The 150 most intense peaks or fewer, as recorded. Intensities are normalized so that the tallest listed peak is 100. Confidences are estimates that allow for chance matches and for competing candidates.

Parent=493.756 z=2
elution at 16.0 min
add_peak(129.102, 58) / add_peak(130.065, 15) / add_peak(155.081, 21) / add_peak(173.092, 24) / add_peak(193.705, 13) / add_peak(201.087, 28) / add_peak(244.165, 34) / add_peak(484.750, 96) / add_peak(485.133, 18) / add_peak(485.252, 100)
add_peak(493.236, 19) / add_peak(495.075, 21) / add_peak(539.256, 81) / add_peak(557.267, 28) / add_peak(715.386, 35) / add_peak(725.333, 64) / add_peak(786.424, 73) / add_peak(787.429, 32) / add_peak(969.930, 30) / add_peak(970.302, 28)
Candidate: EAAERWPK
Confidence in the match: very strong, 99%
Formula: C44H67N13O13
Calculated mass: 985.4981 Da
Bonds covered: 4 of 7
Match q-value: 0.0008
From protein: Large ribosomal subunit protein uL14 (SS50377_11217, V6LVI2)
Observed mass: 985.497 Da
Order not shown by the fragments: E1-A2, E4-R5, P7-K8
Ion assignments: 129.102 y1-H2O+, 173.092 a2+, 201.087 b2+, 244.165 y2+, 484.750 parent-H2O++, 485.252 parent-H2O++ 13C, 539.256 b5-H2O+, 557.267 b5+, 715.386 y5+, 725.333 b6-H2O+, 786.424 y6+, 787.429 y6+ 13C

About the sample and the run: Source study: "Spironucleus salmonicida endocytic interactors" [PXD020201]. The sample analysed here came from Spironucleus salmonicida. Experimental condition: extract: native anti-HA co-immunoprecipitation eluate. Proteins were subjected to digestion with trypsin. Source instrument: Orbitrap Fusion Lumos.